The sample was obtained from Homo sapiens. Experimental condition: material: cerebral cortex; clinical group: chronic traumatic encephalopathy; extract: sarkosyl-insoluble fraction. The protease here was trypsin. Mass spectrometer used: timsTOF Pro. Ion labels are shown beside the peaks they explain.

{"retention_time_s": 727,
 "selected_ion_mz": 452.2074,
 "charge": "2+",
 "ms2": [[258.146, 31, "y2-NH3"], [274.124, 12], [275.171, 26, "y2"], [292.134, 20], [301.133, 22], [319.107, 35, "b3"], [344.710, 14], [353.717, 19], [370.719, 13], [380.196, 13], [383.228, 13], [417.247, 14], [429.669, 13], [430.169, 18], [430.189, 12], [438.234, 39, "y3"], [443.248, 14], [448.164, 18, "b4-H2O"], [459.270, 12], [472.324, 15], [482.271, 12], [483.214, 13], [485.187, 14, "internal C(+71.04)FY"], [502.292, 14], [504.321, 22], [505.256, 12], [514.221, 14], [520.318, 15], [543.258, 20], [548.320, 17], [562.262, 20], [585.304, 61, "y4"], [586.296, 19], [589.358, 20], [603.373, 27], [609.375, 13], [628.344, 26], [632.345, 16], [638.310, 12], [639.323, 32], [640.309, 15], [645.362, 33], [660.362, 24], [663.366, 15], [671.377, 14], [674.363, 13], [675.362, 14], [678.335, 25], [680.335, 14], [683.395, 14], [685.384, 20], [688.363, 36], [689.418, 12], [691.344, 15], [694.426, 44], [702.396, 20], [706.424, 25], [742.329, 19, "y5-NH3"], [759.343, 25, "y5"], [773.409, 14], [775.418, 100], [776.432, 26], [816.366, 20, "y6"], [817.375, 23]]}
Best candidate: SGC(+71.04)FYQK (0.98)
Mods: propionamide on C3
Mass error: +5.1 ppm
Taxon: Homo sapiens
Measured neutral mass: 902.400 Da
Residues the ladder does not order: Q6-K7